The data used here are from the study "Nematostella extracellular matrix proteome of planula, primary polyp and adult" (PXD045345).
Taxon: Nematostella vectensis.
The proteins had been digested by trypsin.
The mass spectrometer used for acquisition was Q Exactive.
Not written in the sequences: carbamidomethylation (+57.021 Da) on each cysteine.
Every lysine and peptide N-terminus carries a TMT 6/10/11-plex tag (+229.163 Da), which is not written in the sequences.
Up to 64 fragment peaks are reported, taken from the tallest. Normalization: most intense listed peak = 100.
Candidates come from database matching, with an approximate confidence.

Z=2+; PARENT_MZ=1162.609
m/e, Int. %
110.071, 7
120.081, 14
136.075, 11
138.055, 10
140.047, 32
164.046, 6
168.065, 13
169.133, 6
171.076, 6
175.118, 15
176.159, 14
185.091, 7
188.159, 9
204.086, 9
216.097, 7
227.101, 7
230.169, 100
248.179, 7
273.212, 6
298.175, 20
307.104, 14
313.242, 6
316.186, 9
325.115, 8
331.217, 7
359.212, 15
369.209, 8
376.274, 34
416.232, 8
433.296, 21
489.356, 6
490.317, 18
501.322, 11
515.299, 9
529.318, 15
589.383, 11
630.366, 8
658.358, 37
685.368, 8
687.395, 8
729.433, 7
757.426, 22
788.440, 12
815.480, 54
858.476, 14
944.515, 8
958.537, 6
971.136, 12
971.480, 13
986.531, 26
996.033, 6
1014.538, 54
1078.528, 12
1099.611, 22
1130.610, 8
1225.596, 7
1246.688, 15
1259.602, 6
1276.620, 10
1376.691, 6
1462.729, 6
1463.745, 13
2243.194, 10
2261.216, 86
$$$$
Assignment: EGLEVTQLFPETGNM[Oxidation]GK (leaning) or EGLEVTQLFP[Oxidation]ETGNMGK (doubtful)
From protein: Apoptosis-inducing factor 1, mitochondrial (NEMVEDRAFT_v1g79630, A7RFR9)
Protein positions: 217-233
Taxon: Nematostella vectensis
Observed mass: 2323.203 Da
Assigned peaks, taking the likeliest candidate:
y1+	376.274
y2+	433.296
y8+	1078.528
y9+	1225.596
b1+	359.212
b2+	416.232
b3+	529.318
b4+	658.358
b5+	757.426
b6+	858.476
b7+	986.531
b8+	1099.611
b9+	1246.688
y5-CH4SO+	687.395
y6-CH4SO+	788.440
y8-CH4SO+	1014.538
a1+	331.217
a3+	501.322
a4+	630.366
a5+	729.433
a7+	958.537
p-CH4SO++	1130.610
immonium F	120.081
whole tag	230.169